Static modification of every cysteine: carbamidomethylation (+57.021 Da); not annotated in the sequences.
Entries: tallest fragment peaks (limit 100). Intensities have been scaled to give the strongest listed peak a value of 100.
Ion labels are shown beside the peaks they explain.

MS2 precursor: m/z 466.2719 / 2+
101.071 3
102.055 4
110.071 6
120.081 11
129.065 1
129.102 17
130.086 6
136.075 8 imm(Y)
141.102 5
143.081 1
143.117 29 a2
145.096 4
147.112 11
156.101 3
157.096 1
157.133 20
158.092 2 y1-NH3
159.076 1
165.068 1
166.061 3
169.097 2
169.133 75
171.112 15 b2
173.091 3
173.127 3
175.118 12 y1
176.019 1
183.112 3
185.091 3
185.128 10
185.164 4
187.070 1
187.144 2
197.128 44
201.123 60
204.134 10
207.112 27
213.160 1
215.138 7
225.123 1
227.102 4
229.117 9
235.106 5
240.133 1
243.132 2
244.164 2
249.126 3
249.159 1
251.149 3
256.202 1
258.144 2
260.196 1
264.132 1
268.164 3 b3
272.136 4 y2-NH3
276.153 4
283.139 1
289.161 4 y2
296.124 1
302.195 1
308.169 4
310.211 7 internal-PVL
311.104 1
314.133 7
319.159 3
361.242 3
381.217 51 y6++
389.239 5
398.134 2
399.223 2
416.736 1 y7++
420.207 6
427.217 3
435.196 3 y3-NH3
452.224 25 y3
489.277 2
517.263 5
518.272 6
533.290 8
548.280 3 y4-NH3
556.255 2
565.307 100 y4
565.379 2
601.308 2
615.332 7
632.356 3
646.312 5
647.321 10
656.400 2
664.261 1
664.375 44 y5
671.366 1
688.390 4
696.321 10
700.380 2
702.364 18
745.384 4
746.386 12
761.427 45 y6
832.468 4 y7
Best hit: VAPVLYNR (0.99)
PTMs: none
Formula: C43H70N12O11
Theoretical neutral mass: 930.5287 Da
Mass error: +0.6 ppm
Matched intensity: 40%
Bonds covered: 7 of 7
Order taken from the database: none

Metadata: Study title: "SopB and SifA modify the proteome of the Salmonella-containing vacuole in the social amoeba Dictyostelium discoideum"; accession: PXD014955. Organisms in this study: Dictyostelium discoideum and Salmonella enterica subsp. enterica serovar Typhimurium str. 14028S. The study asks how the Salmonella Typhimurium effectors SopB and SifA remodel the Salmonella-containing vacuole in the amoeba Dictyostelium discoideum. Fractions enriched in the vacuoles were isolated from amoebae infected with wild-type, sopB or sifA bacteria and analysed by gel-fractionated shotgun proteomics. Experimental condition: fraction: gel slice 3. Digestion: trypsin. Mass spectrometer: Q Exactive. Fragmentation method: HCD.